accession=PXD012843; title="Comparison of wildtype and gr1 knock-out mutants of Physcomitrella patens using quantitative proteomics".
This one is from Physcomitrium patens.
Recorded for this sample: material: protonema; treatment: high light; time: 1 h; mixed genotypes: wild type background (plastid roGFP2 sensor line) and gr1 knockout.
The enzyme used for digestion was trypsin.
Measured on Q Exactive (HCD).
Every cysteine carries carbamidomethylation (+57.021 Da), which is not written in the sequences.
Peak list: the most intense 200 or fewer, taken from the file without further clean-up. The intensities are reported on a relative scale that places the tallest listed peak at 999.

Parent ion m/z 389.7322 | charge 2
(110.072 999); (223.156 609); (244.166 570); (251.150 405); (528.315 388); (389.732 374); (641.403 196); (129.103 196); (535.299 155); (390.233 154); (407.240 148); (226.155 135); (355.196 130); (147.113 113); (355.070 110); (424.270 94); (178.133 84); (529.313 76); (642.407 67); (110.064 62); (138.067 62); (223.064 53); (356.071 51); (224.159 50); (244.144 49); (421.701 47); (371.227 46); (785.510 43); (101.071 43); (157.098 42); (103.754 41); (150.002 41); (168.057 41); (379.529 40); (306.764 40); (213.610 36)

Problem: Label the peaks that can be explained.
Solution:
m/z 147.113: y1 +K
m/z 244.166: y2 +P
m/z 528.315: y5 +GVQ
m/z 641.403: y6 +I
m/z 251.150: b2 +HI
m/z 407.240: b4 +GV
m/z 535.299: b5 +Q
m/z 129.103: y1-H2O
m/z 226.155: y2-H2O
m/z 355.196: y3-NH3
m/z 223.156: a2
m/z 389.732: p^2+
m/z 157.098: GV internal
m/z 101.071: Imm-Q
m/z 110.072: Imm-H
m/z 224.159: a2 isotope
m/z 390.233: p^2+ isotope
m/z 642.407: y6 isotope

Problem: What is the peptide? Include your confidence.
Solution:
#1 HIGVQPK | almost certain

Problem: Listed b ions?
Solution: b2, b4 and b5.

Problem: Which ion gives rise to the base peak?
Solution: mz=110.072; ion=Imm-H; description=the immonium ion of histidine

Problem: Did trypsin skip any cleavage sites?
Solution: Zero missed sites.